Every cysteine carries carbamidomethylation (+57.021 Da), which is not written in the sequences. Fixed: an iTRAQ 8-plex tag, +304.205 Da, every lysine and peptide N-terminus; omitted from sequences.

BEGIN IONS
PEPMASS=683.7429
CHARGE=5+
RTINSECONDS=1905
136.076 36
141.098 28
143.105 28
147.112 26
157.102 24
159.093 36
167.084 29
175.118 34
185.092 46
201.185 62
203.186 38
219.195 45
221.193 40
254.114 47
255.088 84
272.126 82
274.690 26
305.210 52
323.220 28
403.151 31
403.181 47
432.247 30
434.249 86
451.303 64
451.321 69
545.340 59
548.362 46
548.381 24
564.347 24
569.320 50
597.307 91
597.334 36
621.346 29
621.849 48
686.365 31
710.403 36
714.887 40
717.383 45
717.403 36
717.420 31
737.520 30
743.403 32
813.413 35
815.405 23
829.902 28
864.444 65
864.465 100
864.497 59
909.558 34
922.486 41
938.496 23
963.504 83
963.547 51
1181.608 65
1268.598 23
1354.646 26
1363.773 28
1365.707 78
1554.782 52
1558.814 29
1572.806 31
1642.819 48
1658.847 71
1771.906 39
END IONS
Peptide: KGDFADENSAITESDIEETFKR [very strong]
Modified residues: only the fixed ones
Chemical formula: C127[13C]21H236N37[15N]3O51
Calculated monoisotopic mass: 3413.7719 Da
Precursor error: -27.4 ppm
Intensity explained: 20%
Bonds covered: 11 of 21
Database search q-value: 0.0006
Order not fixed by the main ion series: G2-D3, F4-A5, T12-E13, S14-K21
Annotation: {"y1": 175.118, "y9(2+)": 714.887, "y11": 1658.847, "y12": 1771.906, "b1": 737.520, "b3": 909.558, "b5(2+)": 564.347, "b6(2+)": 621.849, "b7(2+)": 686.365, "b8(2+)": 743.403, "b9": 1572.806, "b9-H2O": 1554.782, "b10-H2O(2+)": 813.413, "tag ion": 305.210}

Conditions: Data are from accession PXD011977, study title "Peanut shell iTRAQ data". Species sampled: Arachis hypogaea. The proteins had been digested by trypsin. Recorded on TripleTOF 5600.